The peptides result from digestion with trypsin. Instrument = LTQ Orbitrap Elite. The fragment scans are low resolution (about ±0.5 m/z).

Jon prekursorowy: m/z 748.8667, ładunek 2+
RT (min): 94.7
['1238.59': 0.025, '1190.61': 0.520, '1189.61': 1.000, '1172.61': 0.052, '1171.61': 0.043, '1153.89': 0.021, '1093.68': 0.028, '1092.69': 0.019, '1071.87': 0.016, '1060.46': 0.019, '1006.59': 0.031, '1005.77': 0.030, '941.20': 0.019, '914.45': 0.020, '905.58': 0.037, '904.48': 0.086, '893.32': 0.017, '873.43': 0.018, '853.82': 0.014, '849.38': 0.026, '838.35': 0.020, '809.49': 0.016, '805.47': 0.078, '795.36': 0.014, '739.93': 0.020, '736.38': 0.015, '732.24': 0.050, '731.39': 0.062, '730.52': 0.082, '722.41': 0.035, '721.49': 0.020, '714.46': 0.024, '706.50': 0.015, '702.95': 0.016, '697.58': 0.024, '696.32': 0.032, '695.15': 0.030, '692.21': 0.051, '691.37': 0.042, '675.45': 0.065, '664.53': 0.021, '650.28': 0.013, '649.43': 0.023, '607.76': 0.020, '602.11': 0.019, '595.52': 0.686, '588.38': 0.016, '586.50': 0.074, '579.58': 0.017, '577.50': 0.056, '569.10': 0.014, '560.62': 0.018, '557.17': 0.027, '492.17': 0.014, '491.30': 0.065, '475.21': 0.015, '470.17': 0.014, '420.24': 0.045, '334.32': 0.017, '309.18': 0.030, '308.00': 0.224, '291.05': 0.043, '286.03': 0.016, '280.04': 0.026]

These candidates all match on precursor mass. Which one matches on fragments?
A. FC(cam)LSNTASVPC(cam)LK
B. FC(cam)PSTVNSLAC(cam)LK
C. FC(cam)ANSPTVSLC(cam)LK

B, i.e. FC(cam)PSTVNSLAC(cam)LK. Matches (b and y ions) = 6 for A, 14 for B and 5 for C.

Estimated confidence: 0.99
Fragment assignments: 420.24 [y3]; 491.30 [y4]; 691.37 [y6]; 805.47 [y7]; 904.48 [y8]; 1189.61 [y11]; 595.52 [y11^2+]; 675.45 [y12^2+]; 308.00 [b2]; 692.21 [b6]; 1006.59 [b9]; 1171.61 [y11-H2O]; 1172.61 [y11-NH3]; 291.05 [b2-NH3]; 280.04 [a2]; 739.93 [precursor-H2O^2+]; 905.58 [y8 isotope]; 1190.61 [y11 isotope]